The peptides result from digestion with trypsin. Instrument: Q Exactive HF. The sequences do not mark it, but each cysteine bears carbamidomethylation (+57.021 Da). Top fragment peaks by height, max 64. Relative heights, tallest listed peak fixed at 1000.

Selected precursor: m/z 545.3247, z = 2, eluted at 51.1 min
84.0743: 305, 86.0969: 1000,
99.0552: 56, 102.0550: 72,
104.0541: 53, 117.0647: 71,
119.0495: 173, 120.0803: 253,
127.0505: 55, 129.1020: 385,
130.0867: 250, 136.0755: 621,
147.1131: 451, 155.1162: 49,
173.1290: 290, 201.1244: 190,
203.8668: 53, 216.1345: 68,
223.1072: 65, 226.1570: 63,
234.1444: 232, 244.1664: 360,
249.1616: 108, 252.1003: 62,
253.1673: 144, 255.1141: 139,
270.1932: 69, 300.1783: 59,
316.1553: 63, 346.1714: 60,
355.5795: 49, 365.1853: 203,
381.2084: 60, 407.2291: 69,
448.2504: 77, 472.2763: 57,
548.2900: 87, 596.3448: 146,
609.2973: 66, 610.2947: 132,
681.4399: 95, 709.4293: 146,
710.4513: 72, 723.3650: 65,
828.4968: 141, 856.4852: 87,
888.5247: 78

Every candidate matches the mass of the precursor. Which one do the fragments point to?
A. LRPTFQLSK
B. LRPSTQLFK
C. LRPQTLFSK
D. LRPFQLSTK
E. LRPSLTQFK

C

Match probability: 99%
Fragment ions: L/I immonium 86.0969, F immonium 120.0803, y1-H2O+ 129.1020, y1-NH3+ 130.0867, y1+ 147.1131, y2-H2O+ 216.1345, y2+ 234.1444, b2-NH3+ 253.1673, b2+ 270.1932, y3+ 381.2084, b8++ 472.2763, b5+ 596.3448, a6+ 681.4399, b6+ 709.4293